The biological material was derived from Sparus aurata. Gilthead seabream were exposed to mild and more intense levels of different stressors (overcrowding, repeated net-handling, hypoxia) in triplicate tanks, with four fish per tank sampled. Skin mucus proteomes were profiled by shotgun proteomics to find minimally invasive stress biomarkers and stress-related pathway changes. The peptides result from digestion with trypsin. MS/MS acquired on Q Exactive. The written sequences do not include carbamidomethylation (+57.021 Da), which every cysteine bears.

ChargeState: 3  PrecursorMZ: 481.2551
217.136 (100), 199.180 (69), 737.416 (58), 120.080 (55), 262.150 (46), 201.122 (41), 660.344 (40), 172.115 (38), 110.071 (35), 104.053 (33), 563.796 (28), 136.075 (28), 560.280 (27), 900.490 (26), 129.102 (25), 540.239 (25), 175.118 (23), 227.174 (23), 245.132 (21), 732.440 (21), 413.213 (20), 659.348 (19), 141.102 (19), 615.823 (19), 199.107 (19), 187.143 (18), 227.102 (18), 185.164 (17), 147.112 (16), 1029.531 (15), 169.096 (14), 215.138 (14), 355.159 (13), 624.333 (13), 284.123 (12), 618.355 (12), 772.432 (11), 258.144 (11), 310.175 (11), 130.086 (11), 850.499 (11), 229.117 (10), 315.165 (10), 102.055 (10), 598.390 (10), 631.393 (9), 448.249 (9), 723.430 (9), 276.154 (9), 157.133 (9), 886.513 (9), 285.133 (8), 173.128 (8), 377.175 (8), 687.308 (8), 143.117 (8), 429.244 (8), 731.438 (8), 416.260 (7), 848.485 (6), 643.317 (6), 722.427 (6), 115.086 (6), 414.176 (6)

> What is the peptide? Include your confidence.
* MIAPEGALVFHEK (prob. 99%)

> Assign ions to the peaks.
y1 = 147.112; y2 = 276.154; y3 = 413.213; y4 = 560.280; y5 = 659.348; y6 = 772.432; y8 = 900.490; y10++ = 563.796; b2 = 245.132; b10 = 1029.531; y1-H2O = 129.102; y1-NH3 = 130.086; y2-H2O = 258.144; a2 = 217.136; internal-PEG = 284.123; internal-APEG = 355.159; internal-FHE = 414.176; imm(E) = 102.055; imm(M) = 104.053; imm(H) = 110.071; imm(F) = 120.080

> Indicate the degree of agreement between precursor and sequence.
Error in ppm: 0.0 (calculated m/z 481.2551).

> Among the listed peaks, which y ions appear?
y1, y2, y3, y4, y5, y6, y8 and y10.